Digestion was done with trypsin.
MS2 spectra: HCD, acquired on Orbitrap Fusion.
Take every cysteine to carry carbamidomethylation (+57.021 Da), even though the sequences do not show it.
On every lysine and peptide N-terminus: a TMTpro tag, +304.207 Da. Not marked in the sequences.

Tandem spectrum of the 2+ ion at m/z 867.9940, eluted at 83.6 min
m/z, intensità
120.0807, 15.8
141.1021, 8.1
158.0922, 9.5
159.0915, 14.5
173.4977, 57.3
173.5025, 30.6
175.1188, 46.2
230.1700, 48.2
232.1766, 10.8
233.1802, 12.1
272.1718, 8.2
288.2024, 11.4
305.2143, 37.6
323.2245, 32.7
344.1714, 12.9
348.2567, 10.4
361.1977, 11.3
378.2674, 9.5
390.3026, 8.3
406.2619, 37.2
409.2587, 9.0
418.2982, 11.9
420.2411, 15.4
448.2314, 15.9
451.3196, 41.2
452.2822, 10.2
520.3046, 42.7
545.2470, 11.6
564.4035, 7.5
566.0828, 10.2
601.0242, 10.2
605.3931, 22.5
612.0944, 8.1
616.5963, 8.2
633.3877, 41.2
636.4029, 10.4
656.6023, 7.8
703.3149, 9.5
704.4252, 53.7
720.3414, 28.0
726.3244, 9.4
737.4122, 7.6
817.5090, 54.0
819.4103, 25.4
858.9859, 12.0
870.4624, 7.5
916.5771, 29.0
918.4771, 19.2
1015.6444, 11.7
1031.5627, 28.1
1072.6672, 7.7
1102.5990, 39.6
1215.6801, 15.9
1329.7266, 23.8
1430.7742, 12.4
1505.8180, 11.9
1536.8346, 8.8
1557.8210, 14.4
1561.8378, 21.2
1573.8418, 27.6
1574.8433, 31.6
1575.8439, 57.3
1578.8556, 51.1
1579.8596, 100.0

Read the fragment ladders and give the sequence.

Neutral mass 1733.973 Da (precursor m/z 867.9940, 2+).

y series (read from the C-terminus; start 19.018, water plus a proton):
y1 175.1188: +156.1010 = R
y2 361.1977: +186.0789 = W
y3 448.2314: +87.0337 = S
y ion 720.3414: +272.1100 = a stretch of undetermined residues
y ion 819.4103: +99.0689 = V
y ion 918.4771: +99.0668 = V
y ion 1031.5627: +113.0856 = L/I
y ion 1102.5990: +71.0363 = A
y ion 1215.6801: +113.0811 = L/I
y ion 1329.7266: +114.0465 = N
Whole peptide (MH+) minus the last y ion: 405.25 = T with the terminal +304.21

We read the b series from the N-terminus, starting from a proton (1.007):
b1 406.2619: +405.2546 = T with the terminal +304.21
b2 520.3046: +114.0427 = N
b3 633.3877: +113.0831 = L/I
b4 704.4252: +71.0375 = A
b5 817.5090: +113.0838 = L/I
b6 916.5771: +99.0681 = V
b7 1015.6444: +99.0673 = V
b8 1072.6672: +57.0228 = G

The complement of y 448.2314 lies 215.09 from b 1072.6672: a gap that fits N + T, or Q + S (order open)

Partial sequence: TNLALVVG[215.09]SWR. L stands for leucine or isoleucine, which have the same mass.

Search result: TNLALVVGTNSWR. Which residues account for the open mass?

Gap 215.09 -> TN (215.091)
Whole peptide: calculated 1733.975 Da, measured 1733.973.

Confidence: 99%
Ion assignments: 817.5090 = b5 | 704.4252 = b4 | 175.1188 = y1 | 520.3046 = b2 | 633.3877 = b3 | 1102.5990 = y10 | 305.2143 = tag ion | 406.2619 = b1 | 916.5771 = b6 | 1031.5627 = y9 | 720.3414 = y6 | 819.4103 = y7 | 1329.7266 = y12 | 605.3931 = a3 | 918.4771 = y8 | 1215.6801 = y11 | 448.2314 = y3 | 159.0915 = imm(W) | 344.1714 = y2-NH3 | 858.9859 = precursor-H2O(2+) | 1015.6444 = b7 | 545.2470 = y4-NH3 | 361.1977 = y2 | 703.3149 = y6-NH3 | 158.0922 = y1-NH3 | 378.2674 = a1 | 1072.6672 = b8